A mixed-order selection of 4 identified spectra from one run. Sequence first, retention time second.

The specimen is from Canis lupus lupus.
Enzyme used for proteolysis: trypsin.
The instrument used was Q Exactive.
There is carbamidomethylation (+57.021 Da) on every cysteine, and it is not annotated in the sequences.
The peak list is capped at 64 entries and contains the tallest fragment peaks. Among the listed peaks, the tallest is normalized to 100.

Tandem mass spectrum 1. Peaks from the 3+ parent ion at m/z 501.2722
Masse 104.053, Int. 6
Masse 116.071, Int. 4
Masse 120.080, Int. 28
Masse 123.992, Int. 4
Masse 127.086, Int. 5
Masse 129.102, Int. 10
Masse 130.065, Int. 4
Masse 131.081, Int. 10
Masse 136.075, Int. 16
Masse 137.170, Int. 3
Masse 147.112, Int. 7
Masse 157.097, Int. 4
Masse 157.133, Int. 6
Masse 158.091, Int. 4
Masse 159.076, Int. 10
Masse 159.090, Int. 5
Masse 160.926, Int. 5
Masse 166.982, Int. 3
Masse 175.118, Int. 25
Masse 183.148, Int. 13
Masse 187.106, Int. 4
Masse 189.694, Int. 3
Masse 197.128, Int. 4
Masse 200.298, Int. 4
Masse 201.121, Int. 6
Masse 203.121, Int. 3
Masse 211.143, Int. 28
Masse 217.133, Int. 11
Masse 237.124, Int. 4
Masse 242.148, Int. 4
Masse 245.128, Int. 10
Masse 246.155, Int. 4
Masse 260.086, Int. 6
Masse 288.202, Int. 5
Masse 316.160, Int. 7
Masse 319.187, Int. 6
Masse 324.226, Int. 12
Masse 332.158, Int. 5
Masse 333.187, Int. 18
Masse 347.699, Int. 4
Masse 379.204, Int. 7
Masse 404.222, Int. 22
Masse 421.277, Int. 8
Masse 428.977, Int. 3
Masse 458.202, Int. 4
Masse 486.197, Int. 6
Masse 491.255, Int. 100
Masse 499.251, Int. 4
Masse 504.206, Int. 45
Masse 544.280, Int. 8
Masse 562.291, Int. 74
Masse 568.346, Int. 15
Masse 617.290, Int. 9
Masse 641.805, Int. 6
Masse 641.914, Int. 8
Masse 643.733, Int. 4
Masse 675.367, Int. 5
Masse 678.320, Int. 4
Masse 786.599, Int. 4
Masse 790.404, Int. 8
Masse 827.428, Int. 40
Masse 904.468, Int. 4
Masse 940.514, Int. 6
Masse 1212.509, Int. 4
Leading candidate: PLLPFSGDLASASAR [firm, 99%]
Explained peaks: 120.080 F immonium, 131.081 internal AS-CO, 158.091 y1-NH3, 159.076 internal AS, 175.118 y1, 183.148 a2, 211.143 b2, 217.133 internal PF-CO, 237.124 y5-H2O++, 245.128 internal PF, 246.155 y2, 260.086 internal SGD, 316.160 y3-NH3, 324.226 b3, 332.158 internal PFS, 333.187 y3, 404.222 y4, 421.277 b4, 491.255 y5, 504.206 internal PFSGD, 544.280 y6-H2O, 562.291 y6, 568.346 b5, 617.290 internal PFSGDL, 675.367 y7, 790.404 y8, 827.428 b8, 940.514 b9
Eluted at 40.5 min

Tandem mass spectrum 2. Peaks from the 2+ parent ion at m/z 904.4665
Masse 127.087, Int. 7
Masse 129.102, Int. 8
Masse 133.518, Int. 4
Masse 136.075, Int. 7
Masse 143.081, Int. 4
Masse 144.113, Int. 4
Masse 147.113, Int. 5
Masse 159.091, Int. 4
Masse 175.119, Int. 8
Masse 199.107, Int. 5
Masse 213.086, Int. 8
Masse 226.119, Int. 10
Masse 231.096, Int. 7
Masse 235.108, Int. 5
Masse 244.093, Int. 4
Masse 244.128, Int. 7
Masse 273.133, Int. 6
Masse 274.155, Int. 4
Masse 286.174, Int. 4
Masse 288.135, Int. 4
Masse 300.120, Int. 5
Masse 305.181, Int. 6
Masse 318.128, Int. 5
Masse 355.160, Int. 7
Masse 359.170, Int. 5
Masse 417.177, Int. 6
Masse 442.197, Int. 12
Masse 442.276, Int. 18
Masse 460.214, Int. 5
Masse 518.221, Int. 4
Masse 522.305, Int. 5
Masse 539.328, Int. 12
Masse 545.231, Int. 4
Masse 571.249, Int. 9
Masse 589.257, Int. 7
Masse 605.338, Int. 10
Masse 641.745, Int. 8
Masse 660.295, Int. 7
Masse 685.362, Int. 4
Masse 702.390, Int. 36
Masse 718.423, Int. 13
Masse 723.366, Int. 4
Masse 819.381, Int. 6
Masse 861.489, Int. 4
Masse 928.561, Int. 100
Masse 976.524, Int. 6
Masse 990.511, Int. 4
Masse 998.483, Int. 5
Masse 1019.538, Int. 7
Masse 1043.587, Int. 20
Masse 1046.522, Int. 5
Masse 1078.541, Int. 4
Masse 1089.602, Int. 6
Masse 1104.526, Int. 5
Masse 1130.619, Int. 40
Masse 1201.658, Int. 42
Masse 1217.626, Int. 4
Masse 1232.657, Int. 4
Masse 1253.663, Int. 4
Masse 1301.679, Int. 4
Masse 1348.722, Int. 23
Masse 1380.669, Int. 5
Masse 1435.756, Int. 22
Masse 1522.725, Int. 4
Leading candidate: AATESFASDPILYRPVA [firm, 99%]
Explained peaks: 136.075 Y immonium, 143.081 b2, 213.086 internal DP, 226.119 b3-H2O, 231.096 internal TE, 235.108 internal SF, 244.128 b3, 286.174 y3, 300.120 internal SDP, 318.128 internal TES, 355.160 b4-H2O, 442.197 b5-H2O, 442.276 y4, 589.257 b6-H2O, 605.338 y5, 660.295 b7-H2O, 718.423 y6, 928.561 y8, 1043.587 y9, 1130.619 y10, 1201.658 y11, 1348.722 y12, 1435.756 y13
Eluted at 35.2 min

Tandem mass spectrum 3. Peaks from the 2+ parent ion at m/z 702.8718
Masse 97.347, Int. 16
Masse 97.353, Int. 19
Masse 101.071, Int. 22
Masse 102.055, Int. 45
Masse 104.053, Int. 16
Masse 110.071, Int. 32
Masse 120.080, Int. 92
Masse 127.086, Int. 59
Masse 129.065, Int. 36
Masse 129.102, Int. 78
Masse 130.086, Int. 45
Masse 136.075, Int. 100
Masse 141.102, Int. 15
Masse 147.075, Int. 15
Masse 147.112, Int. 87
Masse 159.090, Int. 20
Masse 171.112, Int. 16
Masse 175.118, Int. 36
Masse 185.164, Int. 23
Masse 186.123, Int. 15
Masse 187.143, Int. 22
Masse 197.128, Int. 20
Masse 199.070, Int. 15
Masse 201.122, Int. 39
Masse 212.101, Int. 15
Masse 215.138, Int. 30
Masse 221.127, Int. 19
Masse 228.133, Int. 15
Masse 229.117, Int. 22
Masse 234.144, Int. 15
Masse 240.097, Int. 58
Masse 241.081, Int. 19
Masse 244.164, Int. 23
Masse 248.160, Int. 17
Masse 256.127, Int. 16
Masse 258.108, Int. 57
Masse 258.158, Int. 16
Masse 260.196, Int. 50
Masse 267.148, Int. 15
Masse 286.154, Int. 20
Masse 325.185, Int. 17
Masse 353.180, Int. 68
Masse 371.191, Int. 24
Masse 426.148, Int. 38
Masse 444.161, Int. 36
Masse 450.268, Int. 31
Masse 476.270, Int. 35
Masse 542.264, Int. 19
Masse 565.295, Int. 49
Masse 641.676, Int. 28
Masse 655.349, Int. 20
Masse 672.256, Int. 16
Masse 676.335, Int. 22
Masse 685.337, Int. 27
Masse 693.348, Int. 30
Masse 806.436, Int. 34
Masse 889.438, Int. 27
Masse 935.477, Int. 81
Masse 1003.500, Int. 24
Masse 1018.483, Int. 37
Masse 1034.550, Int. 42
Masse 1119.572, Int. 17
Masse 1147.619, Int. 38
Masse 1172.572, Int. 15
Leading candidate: EQLVELQN(+0.98)GFVK [firm, 99%]
Explained peaks: 101.071 Q immonium, 102.055 a1, 120.080 F immonium, 129.102 y1-H2O, 130.086 y1-NH3, 147.112 y1, 240.097 b2-H2O, 241.081 b2-NH3, 258.108 b2, 353.180 b3-H2O, 371.191 b3, 450.268 y4, 565.295 y5, 676.335 y6-NH3, 693.348 y6, 806.436 y7, 935.477 y8, 1034.550 y9, 1147.619 y10
Eluted at 27.4 min

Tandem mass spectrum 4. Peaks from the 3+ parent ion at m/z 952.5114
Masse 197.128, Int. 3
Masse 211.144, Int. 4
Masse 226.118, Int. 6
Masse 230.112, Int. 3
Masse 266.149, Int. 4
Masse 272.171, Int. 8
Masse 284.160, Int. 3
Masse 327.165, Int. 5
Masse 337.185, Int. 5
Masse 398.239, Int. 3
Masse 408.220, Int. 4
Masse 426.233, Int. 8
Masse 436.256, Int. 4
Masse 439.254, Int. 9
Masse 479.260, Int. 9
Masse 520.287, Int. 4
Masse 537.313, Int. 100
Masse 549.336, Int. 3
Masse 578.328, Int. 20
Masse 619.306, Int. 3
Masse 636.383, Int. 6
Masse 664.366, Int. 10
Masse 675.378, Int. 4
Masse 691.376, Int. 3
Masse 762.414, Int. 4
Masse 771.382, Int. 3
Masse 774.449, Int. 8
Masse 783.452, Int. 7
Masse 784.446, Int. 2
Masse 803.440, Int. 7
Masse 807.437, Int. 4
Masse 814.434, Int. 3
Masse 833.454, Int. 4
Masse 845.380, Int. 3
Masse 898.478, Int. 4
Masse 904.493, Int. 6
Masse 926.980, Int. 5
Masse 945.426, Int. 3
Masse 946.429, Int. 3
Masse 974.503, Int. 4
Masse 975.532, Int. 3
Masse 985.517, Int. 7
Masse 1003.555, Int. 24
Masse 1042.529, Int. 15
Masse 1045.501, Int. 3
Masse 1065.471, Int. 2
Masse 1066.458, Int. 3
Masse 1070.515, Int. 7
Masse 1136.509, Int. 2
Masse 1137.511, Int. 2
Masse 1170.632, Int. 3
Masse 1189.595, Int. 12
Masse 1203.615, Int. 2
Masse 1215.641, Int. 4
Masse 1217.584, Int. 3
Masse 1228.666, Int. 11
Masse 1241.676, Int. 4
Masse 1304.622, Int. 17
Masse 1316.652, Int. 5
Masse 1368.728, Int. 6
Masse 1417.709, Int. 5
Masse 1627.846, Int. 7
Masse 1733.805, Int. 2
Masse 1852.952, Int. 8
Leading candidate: SAAPVPPAAAAVPGAPLLDFGSDFVPPAPR [firm, 99%]
Explained peaks: 197.128 internal PV, 211.144 internal PL, 226.118 internal PGA, 230.112 b3, 266.149 internal PPA, 272.171 y2, 327.165 b4, 337.185 internal PPAA, 398.239 a5, 408.220 b5-H2O, 426.233 b5, 436.256 internal PGAPL, 439.254 internal PLLD, 479.260 internal PPAAAA, 520.287 y5-NH3, 537.313 y5, 549.336 internal PGAPLL, 636.383 y6, 691.376 b8, 762.414 b9, 783.452 y7, 814.434 y15++, 833.454 b10, 898.478 y8, 904.493 b11, 926.980 y18++, 985.517 y9, 1003.555 b12, 1042.529 y10, 1189.595 y11, 1215.641 y25++, 1228.666 b15, 1304.622 y12, 1417.709 y13, 1627.846 y15, 1852.952 y18
Eluted at 62.4 min